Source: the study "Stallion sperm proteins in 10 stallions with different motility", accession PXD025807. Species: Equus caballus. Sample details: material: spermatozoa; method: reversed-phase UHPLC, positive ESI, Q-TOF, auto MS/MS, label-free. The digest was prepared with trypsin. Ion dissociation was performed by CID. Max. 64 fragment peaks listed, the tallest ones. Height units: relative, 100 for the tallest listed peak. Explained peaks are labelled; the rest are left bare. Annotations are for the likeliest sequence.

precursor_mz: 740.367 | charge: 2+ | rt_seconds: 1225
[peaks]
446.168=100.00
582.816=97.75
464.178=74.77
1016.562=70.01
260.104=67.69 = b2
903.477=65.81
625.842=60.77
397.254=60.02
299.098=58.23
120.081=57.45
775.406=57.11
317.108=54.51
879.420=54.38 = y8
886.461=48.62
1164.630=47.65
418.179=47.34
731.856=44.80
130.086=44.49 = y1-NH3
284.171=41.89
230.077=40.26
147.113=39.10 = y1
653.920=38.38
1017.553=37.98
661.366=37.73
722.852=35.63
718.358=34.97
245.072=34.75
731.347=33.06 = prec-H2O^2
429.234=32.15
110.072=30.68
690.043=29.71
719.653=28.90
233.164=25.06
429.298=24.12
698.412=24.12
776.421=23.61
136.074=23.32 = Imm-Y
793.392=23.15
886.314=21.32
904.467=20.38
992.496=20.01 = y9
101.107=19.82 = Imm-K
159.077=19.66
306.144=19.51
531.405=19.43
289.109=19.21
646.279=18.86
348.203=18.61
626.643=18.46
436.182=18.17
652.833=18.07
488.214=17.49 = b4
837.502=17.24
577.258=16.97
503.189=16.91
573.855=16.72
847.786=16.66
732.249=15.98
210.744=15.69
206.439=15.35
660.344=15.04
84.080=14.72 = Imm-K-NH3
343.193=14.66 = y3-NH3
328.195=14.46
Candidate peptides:
#1 VC[+57.0215]LDLSPGDYNVK (probable)
Modified residues: carbamidomethylation on C2
Formula: C64H102N16O22S
Monoisotopic mass: 1478.7075 Da
Explained intensity: 16%
Protein match: Alpha-2-macroglobulin like 1 (A2ML1, F6YA47)
Species: Equus caballus
Measured neutral mass: 1478.719 Da
Order not fixed by the main ion series: V1-C2, L3-D4, S6-V12